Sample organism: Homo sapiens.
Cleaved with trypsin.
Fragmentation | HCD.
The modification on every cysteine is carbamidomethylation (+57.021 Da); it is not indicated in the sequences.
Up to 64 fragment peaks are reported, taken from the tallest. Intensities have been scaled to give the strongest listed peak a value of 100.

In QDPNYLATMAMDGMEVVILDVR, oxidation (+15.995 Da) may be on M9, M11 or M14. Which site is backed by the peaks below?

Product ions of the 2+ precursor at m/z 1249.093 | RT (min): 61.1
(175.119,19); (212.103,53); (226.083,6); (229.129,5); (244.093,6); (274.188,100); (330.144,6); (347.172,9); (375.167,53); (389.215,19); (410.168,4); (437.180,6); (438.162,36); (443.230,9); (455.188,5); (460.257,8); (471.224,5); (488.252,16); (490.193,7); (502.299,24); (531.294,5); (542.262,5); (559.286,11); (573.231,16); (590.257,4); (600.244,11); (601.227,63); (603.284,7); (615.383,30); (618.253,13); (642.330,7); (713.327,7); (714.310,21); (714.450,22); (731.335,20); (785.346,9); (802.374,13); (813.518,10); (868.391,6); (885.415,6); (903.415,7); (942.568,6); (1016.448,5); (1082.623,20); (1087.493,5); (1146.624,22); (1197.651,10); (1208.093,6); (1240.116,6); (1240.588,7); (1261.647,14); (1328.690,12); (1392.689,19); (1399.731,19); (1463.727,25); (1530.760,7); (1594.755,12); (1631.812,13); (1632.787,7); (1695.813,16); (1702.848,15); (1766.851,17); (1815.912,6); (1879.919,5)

There is a fit between y(10) at 1146.624 and y(11) at 1261.647 and M14, and none between y(10) at 1146.624 and y(11) at 1261.647 and M11. For y(10) at 1146.624, y(12) at 1392.689 and y(13) at 1463.727, M14 gives a match and placement on M9 gives none. With the modification at M14, the peptide reads QDPNYLATMAMDGM[+15.9949]EVVILDVR.

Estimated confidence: firm, 99%
Peak annotations: 175.12 y(1) | 212.10 internal PN | 226.08 b(2)-H2O | 244.09 b(2) | 274.19 y(2) | 375.17 internal PNY | 389.22 y(3) | 437.18 b(4)-H2O | 438.16 b(4)-NH3 | 455.19 b(4) | 488.25 internal PNYL | 490.19 internal DPNY | 502.30 y(4) | 559.29 internal PNYLA | 590.26 a(5) | 600.24 b(5)-H2O | 601.23 b(5)-NH3 | 615.38 y(5) | 618.25 b(5) | 713.33 b(6)-H2O | 714.31 b(6)-NH3 | 714.45 y(6) | 731.34 b(6) | 785.35 b(7)-NH3 | 802.37 b(7) | 813.52 y(7) | 885.42 b(8)-H2O | 903.42 b(8) | 942.57 y(8) | 1016.45 b(9)-H2O | 1082.62 y(10)-CH4SO | 1087.49 b(10)-H2O | 1146.62 y(10) | 1197.65 y(11)-CH4SO | 1240.59 precursor-NH3++ | 1261.65 y(11) | 1328.69 y(12)-CH4SO | 1392.69 y(12) | 1399.73 y(13)-CH4SO | 1463.73 y(13) | 1530.76 y(14)-CH4SO | 1594.76 y(14) | 1631.81 y(15)-CH4SO | 1695.81 y(15) | 1702.85 y(16)-CH4SO | 1766.85 y(16) | 1879.92 y(17)